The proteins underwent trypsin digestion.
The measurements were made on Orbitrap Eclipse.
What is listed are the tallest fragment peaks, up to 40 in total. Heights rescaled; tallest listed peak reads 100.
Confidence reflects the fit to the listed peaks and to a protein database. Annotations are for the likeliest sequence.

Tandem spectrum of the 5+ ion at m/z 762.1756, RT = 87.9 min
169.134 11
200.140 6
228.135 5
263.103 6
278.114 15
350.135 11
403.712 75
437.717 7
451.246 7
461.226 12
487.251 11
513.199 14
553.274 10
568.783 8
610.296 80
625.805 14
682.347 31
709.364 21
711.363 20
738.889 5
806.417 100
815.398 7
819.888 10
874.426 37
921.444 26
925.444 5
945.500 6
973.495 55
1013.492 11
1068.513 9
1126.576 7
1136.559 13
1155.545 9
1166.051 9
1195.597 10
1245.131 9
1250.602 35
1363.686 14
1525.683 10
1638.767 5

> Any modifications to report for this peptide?
No reportable modification.

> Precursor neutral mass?
Subtract 1.00728 from the m/z and multiply the result by 5: 3805.842 Da.

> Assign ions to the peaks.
[(553.27, "y4"), (610.30, "y5 +G"), (709.36, "y6 +V"), (806.42, "y7 +P"), (403.71, "y7++"), (921.44, "y8 +D"), (461.23, "y8++"), (1068.51, "y9 +F"), (1155.55, "y10 +S"), (1166.05, "y22++"), (815.40, "y23+++ +I"), (451.25, "b3 +RFF"), (711.36, "b5 +PY"), (874.43, "b6 +Y"), (437.72, "b6++"), (973.50, "b7 +V"), (487.25, "b7++"), (1136.56, "b8 +Y"), (568.78, "b8++"), (1250.60, "b9 +N"), (625.81, "b9++"), (1363.69, "b10 +I"), (682.35, "b10++"), (738.89, "b11++ +I"), (1195.60, "b21++"), (1245.13, "b22++ +V"), (945.50, "a7"), (200.14, "int NI-CO"), (228.14, "int NI"), (263.10, "int FD"), (278.11, "int YN"), (350.14, "int SFD"), (513.20, "int YSFD")]

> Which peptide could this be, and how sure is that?
RFFPYYVYNIIGGLDEEGKGAVYSFDPVGSYQR
Posterior probability: 99%